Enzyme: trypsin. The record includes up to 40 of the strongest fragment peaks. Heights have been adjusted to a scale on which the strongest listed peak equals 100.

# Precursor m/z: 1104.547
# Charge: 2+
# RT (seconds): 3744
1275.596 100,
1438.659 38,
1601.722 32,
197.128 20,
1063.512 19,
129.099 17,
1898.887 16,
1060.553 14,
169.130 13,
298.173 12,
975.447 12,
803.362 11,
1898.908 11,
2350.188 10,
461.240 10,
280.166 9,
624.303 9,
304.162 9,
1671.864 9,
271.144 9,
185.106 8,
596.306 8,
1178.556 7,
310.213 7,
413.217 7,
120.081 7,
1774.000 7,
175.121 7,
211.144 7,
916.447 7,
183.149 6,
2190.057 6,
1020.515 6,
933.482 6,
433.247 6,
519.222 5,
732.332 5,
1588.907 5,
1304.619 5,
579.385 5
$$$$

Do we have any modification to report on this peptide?
Nope.

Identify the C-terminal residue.
Arginine, symbol R.

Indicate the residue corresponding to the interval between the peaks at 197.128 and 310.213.
The difference is 113.085, which corresponds to leucine or isoleucine (L/I), residue mass 113.084.

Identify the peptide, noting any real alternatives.
  VPLPSIYYPDFIAANQDER	firm, 99%

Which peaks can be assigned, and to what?
1275.596 y11 | 1438.659 y12 | 1601.722 y13 | 197.128 b2 | 1063.512 y9 | 1898.887 y16 | 803.362 y7 | 461.240 internal PSIY | 624.303 internal PSIYY | 304.162 y2 | 310.213 b3 | 120.081 imm. F | 175.121 y1 | 211.144 internal PL | 916.447 y8 | 183.149 internal PL-28 | 732.332 y6

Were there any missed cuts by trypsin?
No missed cleavages.

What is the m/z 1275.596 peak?
mz=1275.596; ion=y11; description=the last 11 residues (PDFIAANQDER), charge 1+

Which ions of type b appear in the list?
b2 and b3.

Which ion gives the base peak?
The ion y11 accounts for m/z 1275.596: the last 11 residues (PDFIAANQDER), charge 1+.